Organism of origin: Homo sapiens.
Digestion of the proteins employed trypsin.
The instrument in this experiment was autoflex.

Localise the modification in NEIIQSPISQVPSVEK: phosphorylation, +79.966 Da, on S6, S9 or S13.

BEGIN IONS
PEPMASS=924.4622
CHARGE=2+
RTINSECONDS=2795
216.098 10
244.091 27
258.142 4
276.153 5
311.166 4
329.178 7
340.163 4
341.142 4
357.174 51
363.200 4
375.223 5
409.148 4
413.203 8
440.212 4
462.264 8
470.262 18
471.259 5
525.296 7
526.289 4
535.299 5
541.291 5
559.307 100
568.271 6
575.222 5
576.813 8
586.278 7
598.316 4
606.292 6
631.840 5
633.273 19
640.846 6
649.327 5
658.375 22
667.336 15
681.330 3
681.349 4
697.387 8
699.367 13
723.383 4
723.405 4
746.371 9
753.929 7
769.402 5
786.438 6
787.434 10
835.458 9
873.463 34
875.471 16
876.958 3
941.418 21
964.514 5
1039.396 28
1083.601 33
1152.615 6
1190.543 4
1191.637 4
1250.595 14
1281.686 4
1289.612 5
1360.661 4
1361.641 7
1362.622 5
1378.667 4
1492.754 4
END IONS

The assignment to S6 agrees with y8 at 873.463 and y10 at 1083.601, while the assignment to S9 does not. Looking at y5 at 559.307, y8 at 873.463 and y10 at 1083.601, the match is with S6, not with S13. The peptide is NEIIQS(+79.97)PISQVPSVEK, with the modification on S6.

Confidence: 99%
Fragment annotation:
| m/z | ion |
|---|---|
| 559.307 | y5 |
| 357.174 | b3 |
| 873.463 | y8 |
| 1083.601 | y10 |
| 244.091 | b2 |
| 658.375 | y6 |
| 470.262 | b4 |
| 875.471 | parent-H3PO4²⁺ |
| 667.336 | b6-H3PO4 |
| 1250.595 | y11 |
| 216.098 | a2 |
| 746.371 | y13²⁺ |
| 576.813 | y11-H3PO4²⁺ |
| 413.203 | internal PSVE |
| 697.387 | y13-H3PO4²⁺ |
| 1361.641 | y12-NH3 |
| 329.178 | a3 |
| 753.929 | y14-H3PO4²⁺ |
| 640.846 | y12-H3PO4²⁺ |
| 786.438 | y7 |
| 1152.615 | y11-H3PO4 |
| 276.153 | y2 |
| 541.291 | y5-H2O |
| 375.223 | y3 |
| 769.402 | y7-NH3 |
| 964.514 | b9-H3PO4 |
| 1289.612 | b11 |
| 1190.543 | b10 |
| 1378.667 | y12 |
| 258.142 | y2-H2O |
| 1191.637 | b11-H3PO4 |
| 1360.661 | y12-H2O |
| 409.148 | internal IQS(+79.97) |
| 598.316 | b5 |
| 681.330 | y12-NH3²⁺ |